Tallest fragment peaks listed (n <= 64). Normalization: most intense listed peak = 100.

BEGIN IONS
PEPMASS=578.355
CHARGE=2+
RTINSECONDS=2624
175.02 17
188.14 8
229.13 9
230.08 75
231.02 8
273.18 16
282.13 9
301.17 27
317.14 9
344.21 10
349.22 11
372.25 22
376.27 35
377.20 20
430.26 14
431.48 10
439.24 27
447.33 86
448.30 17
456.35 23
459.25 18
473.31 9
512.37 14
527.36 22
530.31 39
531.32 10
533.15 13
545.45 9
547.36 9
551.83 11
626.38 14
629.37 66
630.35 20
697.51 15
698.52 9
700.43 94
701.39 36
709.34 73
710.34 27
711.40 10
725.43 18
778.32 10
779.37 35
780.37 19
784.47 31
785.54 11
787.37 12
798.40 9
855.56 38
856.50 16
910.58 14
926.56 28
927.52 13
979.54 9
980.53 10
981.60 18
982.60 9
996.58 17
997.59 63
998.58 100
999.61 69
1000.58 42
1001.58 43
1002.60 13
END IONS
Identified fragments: 175.02 [y1] | 456.35 [y4] | 527.36 [y5] | 626.38 [y6] | 697.51 [y7] | 349.22 [y7^2] | 784.47 [y8] | 855.56 [y9] | 301.17 [b1] | 372.25 [b2] | 459.25 [b3] | 530.31 [b4] | 629.37 [b5] | 700.43 [b6] | 910.58 [b8] | 981.60 [b9] | 229.13 [y2-NH3] | 439.24 [y4-NH3] | 512.37 [b4-H2O] | 273.18 [a1] | 344.21 [a2] | 531.32 [b4 iso1] | 630.35 [b5 iso1] | 701.39 [b6 iso1] | 785.54 [y8 iso1] | 856.50 [y9 iso1] | 982.60 [b9 iso1]
What it could be:
  (+229.16)-AASAVAPLAR, 99%
Modifications: a TMT 6/10/11-plex tag on the N-terminus
Calculated mass: 1154.6974 Da
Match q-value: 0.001
Measured neutral mass: 1154.695 Da
Residues the ladder does not order: P7-L8

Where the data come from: Taxonomy: Pelagomonas calceolata. Sample conditions: strain: CCMP1756; material: cells; medium: Aquil synthetic seawater; mixed conditions: iron replete, deplete and resupply at high and low light, day and night, plus pooled reference; fraction: 10. Cleavage enzyme: trypsin. The fragmentation method was CID, and the measurements were made on LTQ Orbitrap Velos. The fragment scans are low resolution (about ±0.5 m/z).